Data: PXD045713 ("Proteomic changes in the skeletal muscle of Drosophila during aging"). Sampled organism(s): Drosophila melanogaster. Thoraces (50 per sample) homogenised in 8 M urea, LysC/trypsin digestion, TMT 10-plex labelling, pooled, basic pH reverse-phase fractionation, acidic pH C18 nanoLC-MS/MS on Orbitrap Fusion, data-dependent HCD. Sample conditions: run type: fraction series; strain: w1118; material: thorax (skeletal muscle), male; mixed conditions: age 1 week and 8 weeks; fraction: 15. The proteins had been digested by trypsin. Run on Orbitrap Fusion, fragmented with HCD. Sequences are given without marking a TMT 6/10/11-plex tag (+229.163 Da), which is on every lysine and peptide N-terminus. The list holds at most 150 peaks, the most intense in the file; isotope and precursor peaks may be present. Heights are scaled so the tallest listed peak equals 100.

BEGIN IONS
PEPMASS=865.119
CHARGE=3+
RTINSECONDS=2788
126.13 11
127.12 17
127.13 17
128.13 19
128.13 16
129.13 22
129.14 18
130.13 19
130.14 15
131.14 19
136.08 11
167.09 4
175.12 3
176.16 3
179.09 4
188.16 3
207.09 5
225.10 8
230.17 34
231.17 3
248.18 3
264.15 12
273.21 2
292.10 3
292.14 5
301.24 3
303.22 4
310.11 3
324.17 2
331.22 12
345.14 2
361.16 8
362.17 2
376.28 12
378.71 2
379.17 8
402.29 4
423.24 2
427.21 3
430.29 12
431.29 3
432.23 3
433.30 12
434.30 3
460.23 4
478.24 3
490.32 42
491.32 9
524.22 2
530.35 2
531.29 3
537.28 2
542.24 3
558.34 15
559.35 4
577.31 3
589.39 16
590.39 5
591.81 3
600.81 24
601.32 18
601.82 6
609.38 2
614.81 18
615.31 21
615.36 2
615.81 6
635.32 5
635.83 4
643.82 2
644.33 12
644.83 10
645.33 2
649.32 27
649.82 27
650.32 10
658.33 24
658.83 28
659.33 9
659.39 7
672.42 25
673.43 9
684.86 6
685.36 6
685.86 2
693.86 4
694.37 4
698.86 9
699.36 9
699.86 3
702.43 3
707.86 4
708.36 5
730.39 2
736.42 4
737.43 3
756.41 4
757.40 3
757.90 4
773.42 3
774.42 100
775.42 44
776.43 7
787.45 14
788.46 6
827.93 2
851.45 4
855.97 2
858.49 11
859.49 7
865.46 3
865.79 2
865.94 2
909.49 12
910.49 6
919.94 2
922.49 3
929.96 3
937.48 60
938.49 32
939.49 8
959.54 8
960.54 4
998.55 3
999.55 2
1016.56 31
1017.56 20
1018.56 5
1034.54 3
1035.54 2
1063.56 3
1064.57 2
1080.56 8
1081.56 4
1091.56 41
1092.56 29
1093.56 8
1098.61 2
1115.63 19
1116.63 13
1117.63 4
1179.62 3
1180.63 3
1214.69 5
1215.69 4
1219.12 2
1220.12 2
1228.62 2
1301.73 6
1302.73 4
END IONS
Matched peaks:
m/z 126.13: reporter
m/z 127.12: reporter
m/z 127.13: reporter
m/z 128.13: reporter
m/z 128.13: reporter
m/z 129.13: reporter
m/z 129.14: reporter
m/z 130.13: reporter
m/z 130.14: reporter
m/z 131.14: reporter
m/z 136.08: immonium Y
m/z 207.09: int. HS-H2O
m/z 225.10: int. HS
m/z 230.17: tag ion
m/z 231.17: tag ion isotope
m/z 292.14: int. PGH
m/z 303.22: a1
m/z 324.17: int. HSV
m/z 331.22: b1
m/z 345.14: int. QTD
m/z 376.28: y1
m/z 379.17: int. PGHS
m/z 402.29: a2
m/z 423.24: int. HSVV
m/z 430.29: b2
m/z 431.29: b2 isotope
m/z 433.30: y2
m/z 434.30: y2 isotope
m/z 478.24: int. PGHSV
m/z 490.32: y3
m/z 491.32: y3 isotope
m/z 530.35: a3
m/z 558.34: b3
m/z 559.35: b3 isotope
m/z 577.31: int. PGHSVV
m/z 589.39: y4
m/z 590.39: y4 isotope
m/z 614.81: b9²⁺
m/z 615.31: b9²⁺ isotope
m/z 615.81: b9²⁺ 2nd isotope
m/z 649.32: b10-H2O²⁺
m/z 649.82: b10-H2O²⁺ isotope
m/z 650.32: b10-H2O²⁺ 2nd isotope
m/z 658.33: b10²⁺
m/z 658.83: b10²⁺ isotope
m/z 659.33: b10²⁺ 2nd isotope
m/z 659.39: b4
m/z 672.42: y5-CH4SO
m/z 673.43: y5-CH4SO isotope
m/z 698.86: b11-H2O²⁺
m/z 699.36: b11-H2O²⁺ isotope
m/z 699.86: b11-H2O²⁺ 2nd isotope
m/z 707.86: b11²⁺
m/z 708.36: b11²⁺ isotope
m/z 736.42: y5
m/z 737.43: y5 isotope
m/z 756.41: b5-H2O
m/z 757.40: b12²⁺
m/z 757.90: b12²⁺ isotope
m/z 774.42: b5
m/z 775.42: b5 isotope
m/z 776.43: b5 2nd isotope
m/z 787.45: y6-CH4SO
m/z 788.46: y6-CH4SO isotope
m/z 851.45: y6
m/z 858.49: y7-CH4SO
m/z 859.49: y7-CH4SO isotope
m/z 909.49: a6
m/z 910.49: a6 isotope
m/z 922.49: y7
m/z 937.48: b6
m/z 938.49: b6 isotope
m/z 939.49: b6 2nd isotope
m/z 959.54: y8-CH4SO
m/z 960.54: y8-CH4SO isotope
m/z 1016.56: y9-CH4SO
m/z 1017.56: y9-CH4SO isotope
m/z 1018.56: y9-CH4SO 2nd isotope
m/z 1034.54: b7
m/z 1035.54: b7 isotope
m/z 1063.56: a8
m/z 1064.57: a8 isotope
m/z 1080.56: y9
m/z 1081.56: y9 isotope
m/z 1091.56: b8
m/z 1092.56: b8 isotope
m/z 1093.56: b8 2nd isotope
m/z 1115.63: y10-CH4SO
m/z 1116.63: y10-CH4SO isotope
m/z 1117.63: y10-CH4SO 2nd isotope
m/z 1179.62: y10
m/z 1180.63: y10 isotope
m/z 1214.69: y11-CH4SO
m/z 1215.69: y11-CH4SO isotope
m/z 1228.62: b9
m/z 1301.73: y12-CH4SO
m/z 1302.73: y12-CH4SO isotope
Call: TVQTDYPGHSVVGTADM[Oxidation]VGGK (confidence 99%)
Intensity explained: 84%
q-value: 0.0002
Protein: TEP1-F (Tep4, M9PDR0)
Position in protein: 302-322
Organism: Drosophila melanogaster
Neutral mass: 2592.335 Da
Order not shown by the fragments: G13-T14